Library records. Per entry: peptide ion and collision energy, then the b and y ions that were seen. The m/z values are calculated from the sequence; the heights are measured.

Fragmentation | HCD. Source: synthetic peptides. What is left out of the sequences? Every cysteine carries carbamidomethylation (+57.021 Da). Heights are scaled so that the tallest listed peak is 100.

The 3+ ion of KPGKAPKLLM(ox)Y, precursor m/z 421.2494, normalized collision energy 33
182.081 100 y1
226.155 55 b2
241.658 7 b5++
283.176 55 b3
290.184 2 b6++
329.117 21 y2
390.720 2 y6++
410.774 12 b8++
411.271 26 b4
467.316 36 b9++
482.309 17 b5
490.286 2 y8++
540.834 7 b10++
555.285 17 y4
567.323 12 y10++
579.361 7 b6
683.380 2 y5
707.456 5 b7
780.432 21 y6
820.540 5 b8
851.470 7 y7
1036.586 5 y9

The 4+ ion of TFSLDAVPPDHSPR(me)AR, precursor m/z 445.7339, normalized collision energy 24
249.123 4 b2
317.170 3 y8+++
349.521 49 y9+++
369.212 10 y6++
426.725 5 y7++
475.252 27 y8++
511.271 2 y14+++
523.778 100 y9++
564.266 2 b5
573.312 3 y10++
608.831 3 y11++
635.304 7 b6
666.344 9 y12++
734.372 1 b7

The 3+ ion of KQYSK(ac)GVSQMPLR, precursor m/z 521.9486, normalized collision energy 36
175.119 29 y1
193.132 8 y3++
257.161 5 b2
288.203 6 y2
339.184 1 b5++
367.695 5 b6++
385.256 68 y3
420.224 8 b3
460.745 2 b8++
507.256 8 b4
516.296 60 y4
644.355 34 y5
677.362 12 b5
731.387 100 y6
734.383 38 b6
830.455 8 y7
833.452 11 b7
887.477 16 y8
920.484 2 b8
1048.542 4 b9

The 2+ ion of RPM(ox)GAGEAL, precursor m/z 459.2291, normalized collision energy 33
132.102 62 y1
203.139 29 y2
254.161 5 b2
265.131 2 b5++
293.642 2 b6++
358.163 5 b7++
393.682 2 b8++
401.197 3 b3
458.218 4 b4
529.255 13 b5
586.277 21 b6
715.319 100 b7
786.356 41 b8

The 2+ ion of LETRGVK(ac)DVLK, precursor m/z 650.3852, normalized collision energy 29
147.113 53 y1
243.134 10 b2
260.197 40 y2
344.182 1 b3
359.265 32 y3
413.743 5 b7++
471.256 50 b8++
474.292 7 y4
500.283 6 b4
520.790 19 b9++
529.322 100 y9++
593.843 4 y10++
644.398 5 y5
656.373 8 b6
743.466 2 y6
800.488 6 y7
826.478 12 b7
941.505 90 b8
1040.573 69 b9
1057.636 2 y9
1153.658 66 b10

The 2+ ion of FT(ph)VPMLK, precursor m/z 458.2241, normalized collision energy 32
147.113 16 y1
244.649 5 y4++
260.197 26 y2
329.090 3 b2
391.237 8 y3
488.290 100 y4
587.359 18 y5

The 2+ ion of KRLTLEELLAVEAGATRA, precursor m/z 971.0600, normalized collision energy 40
246.156 19 y2
285.203 54 b2
347.204 16 y3
398.287 9 b3
475.262 65 y5
546.299 100 y6
548.840 18 b9++
584.358 16 b10++
675.342 16 y7
741.462 29 b6
774.410 41 y8
845.448 35 y9
870.504 44 b7
907.013 13 y17++
926.536 23 b17++
958.532 46 y10
983.588 33 b8
1071.616 38 y11
1167.710 28 b10
1200.658 38 y12
1266.778 11 b11
1329.701 33 y13
1395.821 14 b12
1442.785 14 y14

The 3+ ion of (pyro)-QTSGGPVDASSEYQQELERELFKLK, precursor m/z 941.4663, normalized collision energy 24
147.113 6 y1
260.197 8 y2
300.119 2 b3
357.140 20 b4
388.292 5 y3
414.162 58 b5
511.215 27 b6
535.360 3 y4
610.283 49 b7
716.912 3 y11++
725.310 9 b8
780.941 4 y12++
796.347 10 b9
862.473 8 y13++
926.994 5 y14++
970.510 17 y15++
1014.026 47 y16++
1049.544 41 y17++
1107.058 100 y18++
1156.592 7 y19++
1205.118 21 y20++
1233.629 4 y21++

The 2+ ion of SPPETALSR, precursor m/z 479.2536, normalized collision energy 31
175.119 2 y1
185.092 18 b2
262.151 1 y2
282.145 1 b3
375.235 2 y3
387.211 14 y7++
435.738 33 y8++
446.272 3 y4
547.320 14 y5
676.362 11 y6
773.415 100 y7

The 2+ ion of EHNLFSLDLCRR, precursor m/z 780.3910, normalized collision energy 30
175.119 35 y1
267.109 36 b2
331.220 2 y2
381.152 30 b3
491.251 2 y3
494.236 19 b4
590.319 6 y9++
604.335 71 y4
641.304 13 b5
647.340 22 y10++
715.870 100 y11++
719.362 3 y5
728.336 6 b6
832.446 3 y6
919.478 6 y7
956.447 38 b8
1066.546 10 y8
1293.673 7 y10
1385.663 14 b11

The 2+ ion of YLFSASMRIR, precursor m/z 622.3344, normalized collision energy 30
175.119 99 y1
277.155 100 b2
288.203 11 y2
410.727 13 y7++
484.261 89 y8++
540.803 52 y9++
662.377 13 y5
733.414 13 y6
820.446 46 y7
956.466 30 b8
967.514 73 y8
1069.550 33 b9